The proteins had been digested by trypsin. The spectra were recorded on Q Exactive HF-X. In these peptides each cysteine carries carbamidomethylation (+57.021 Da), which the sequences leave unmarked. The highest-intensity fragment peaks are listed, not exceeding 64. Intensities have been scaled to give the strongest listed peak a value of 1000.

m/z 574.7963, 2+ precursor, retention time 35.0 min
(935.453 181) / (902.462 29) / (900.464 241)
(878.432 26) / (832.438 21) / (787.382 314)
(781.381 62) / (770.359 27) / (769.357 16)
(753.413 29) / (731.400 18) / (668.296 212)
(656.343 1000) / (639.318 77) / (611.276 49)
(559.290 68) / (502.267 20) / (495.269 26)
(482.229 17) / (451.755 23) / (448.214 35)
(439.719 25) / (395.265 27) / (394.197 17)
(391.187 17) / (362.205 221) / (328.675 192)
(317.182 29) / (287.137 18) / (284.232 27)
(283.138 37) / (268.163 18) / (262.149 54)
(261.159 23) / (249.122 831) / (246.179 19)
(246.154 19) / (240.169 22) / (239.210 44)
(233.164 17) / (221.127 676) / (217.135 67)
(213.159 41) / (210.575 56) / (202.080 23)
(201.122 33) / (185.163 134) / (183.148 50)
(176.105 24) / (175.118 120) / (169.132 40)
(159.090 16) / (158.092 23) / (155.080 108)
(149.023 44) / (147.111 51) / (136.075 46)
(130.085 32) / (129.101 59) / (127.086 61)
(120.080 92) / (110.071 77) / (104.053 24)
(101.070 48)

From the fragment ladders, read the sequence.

From precursor m/z 574.7963 and charge 2+, the neutral mass comes to 1147.578 Da.

y ladder as read from the C-terminus, with water plus a proton (19.018) as the base:
y1 175.118: +156.100 = R
y2 246.154: +71.036 = A
y4 502.267: +256.113 = possibly Q + Q
y5 559.290: +57.023 = G
y6 656.343: +97.053 = P
y7 787.382: +131.039 = M
y8 900.464: +113.082 = L/I
Whole peptide (MH+) minus the last y ion: 248.12 = maybe F + T; order not shown

In the b series, reading runs from the N-terminus and begins at a proton (1.007):
b2 249.122: +248.115 = maybe F + T; order not shown
b3 362.205: +113.083 = L/I

So far the sequence reads [gap 248.115]LMPG[gap 256.113]AR, with masses in place of the unread parts. Each L may be isoleucine.

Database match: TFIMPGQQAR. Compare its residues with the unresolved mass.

TF accounts for the 248.115 gap (calc. 248.116).
QQ accounts for the 256.113 gap (calc. 256.117).
Peptide mass: 1147.581 Da (calculated).

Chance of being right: 99%
Labelled peaks:
656.343	y(6)
249.122	b(2)
221.127	a(2)
787.382	y(7)
900.464	y(8)
362.205	b(3)
328.675	y(6)^2
175.118	y(1)
155.080	int PG
120.080	F immonium
639.318	y(6)-NH3
559.290	y(5)
127.086	int PG-CO
101.070	Q immonium
283.138	int PGQ
770.359	y(7)-NH3
104.053	M immonium
261.159	int FI
158.092	y(1)-NH3
502.267	y(4)
246.154	y(2)
394.197	y(7)^2
482.229	int PGQQA
233.164	int FI-CO